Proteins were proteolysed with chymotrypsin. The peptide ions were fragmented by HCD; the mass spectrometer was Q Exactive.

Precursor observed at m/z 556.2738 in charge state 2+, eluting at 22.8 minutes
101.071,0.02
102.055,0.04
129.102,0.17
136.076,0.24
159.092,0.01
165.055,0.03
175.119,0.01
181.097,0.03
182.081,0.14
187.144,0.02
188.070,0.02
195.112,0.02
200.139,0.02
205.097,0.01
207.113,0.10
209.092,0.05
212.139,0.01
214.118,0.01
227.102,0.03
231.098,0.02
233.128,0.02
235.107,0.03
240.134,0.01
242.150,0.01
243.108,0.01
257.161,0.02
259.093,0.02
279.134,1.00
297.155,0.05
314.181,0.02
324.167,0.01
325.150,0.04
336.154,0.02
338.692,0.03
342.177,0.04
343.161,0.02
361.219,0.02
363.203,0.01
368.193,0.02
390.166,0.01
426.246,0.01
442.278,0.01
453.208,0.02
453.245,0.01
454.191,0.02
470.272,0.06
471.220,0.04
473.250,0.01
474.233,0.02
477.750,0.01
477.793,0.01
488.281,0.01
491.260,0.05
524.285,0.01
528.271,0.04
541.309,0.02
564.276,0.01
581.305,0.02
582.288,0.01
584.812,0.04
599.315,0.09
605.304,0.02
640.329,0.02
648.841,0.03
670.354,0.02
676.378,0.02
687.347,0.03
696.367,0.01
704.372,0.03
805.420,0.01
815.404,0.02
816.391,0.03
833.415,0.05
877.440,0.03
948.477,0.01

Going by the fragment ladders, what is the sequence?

Precursor m/z = 556.2738, charge = 2+, neutral mass = 1110.533 Da.

The y-ion series, read from the C-terminus, with a start of 19.018 (water plus a proton):
y1 182.081: +163.063 = Y
y2 279.134: +97.053 = P
y(n) 877.440: +598.306 = unidentified residues
y(n) 948.477: +71.037 = A
Step from the last y ion to MH+: 163.06 = Y

From a start of one proton (1.007), the b ions read from the N-terminal end:
b2 235.107: +234.100 = possibly A + Y, or F + S, or H + P
b3 363.203: +128.096 = K
b4 491.260: +128.057 = Q
b(n) 605.304: +114.044 = possibly N, or G + G
b(n) 704.372: +99.068 = V
b(n) 833.415: +129.043 = E
From the final b ion to the full peptide (MH+, water subtracted): 260.11 = possibly L/I + M(+15.99), or P + Y

Reading, N- to C-terminus: YAKQ[gap 114.044]VEPY (unresolved stretches are given as masses).

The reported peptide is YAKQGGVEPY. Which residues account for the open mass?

114.044 = GG (calculated 114.043)
Its calculated mass is 1110.535 Da, and the precursor gives 1110.533.

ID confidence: 99%
Annotated peaks: y1 (182.081), y2 (279.134), y8 (877.440), y9 (948.477), b2 (235.107), b3 (363.203), b4 (491.260), b6 (605.304), b7 (704.372), b8 (833.415), y3-H2O (390.166), b4-H2O (473.250), b4-NH3 (474.233), b7-NH3 (687.347), b8-H2O (815.404), b8-NH3 (816.391), a2 (207.113), a7 (676.378), a8 (805.420), internal-AK (200.139), internal-EP-H2O (209.092), internal-GGV (214.118), internal-EP (227.102), internal-QGG (243.108), internal-KQ (257.161), internal-KQG (314.181), internal-QGGV (342.177), internal-GGVE (343.161), imm. Q (101.071), imm. E (102.055), imm. Y (136.076)